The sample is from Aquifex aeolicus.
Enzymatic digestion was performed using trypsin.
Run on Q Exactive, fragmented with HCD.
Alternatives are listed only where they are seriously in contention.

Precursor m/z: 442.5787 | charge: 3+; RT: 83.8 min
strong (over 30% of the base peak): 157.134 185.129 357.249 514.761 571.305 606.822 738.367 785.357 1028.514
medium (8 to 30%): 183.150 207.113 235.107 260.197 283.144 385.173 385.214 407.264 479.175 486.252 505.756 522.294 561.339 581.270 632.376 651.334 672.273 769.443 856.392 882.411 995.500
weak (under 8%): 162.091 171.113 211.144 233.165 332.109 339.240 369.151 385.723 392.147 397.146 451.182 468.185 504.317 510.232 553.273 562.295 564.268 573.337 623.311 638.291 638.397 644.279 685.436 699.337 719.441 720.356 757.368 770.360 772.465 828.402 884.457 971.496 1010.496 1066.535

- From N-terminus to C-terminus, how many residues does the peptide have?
  The peptide is 13 residues long.

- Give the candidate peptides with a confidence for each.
  IAIGSDHAGFPLK - 0.99

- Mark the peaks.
  157.134 = a2, 171.113 = internal IG, 183.150 = internal PL-CO, 185.129 = b2, 211.144 = internal PL, 260.197 = y2, 339.240 = y3-H2O, 357.249 = y3, 397.146 = internal GSDH, 486.252 = y9²⁺, 504.317 = y4, 505.756 = y10-H2O²⁺, 514.761 = y10²⁺, 561.339 = y5, 562.295 = y11-H2O²⁺, 571.305 = y11²⁺, 606.822 = y12²⁺, 632.376 = y6, 769.443 = y7, 884.457 = y8, 971.496 = y9, 1010.496 = y10-H2O, 1028.514 = y10, 1066.535 = b11

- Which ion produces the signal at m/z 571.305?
  The peak at m/z 571.305 belongs to y11²⁺, i.e. the last 11 residues (IGSDHAGFPLK), charge 2+.

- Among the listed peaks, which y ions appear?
  y2, y3, y4, y5, y6, y7, y8, y9, y10, y11 and y12.

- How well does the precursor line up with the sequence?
  The calculated value is m/z 442.5786, and the resulting error is +0.3 ppm.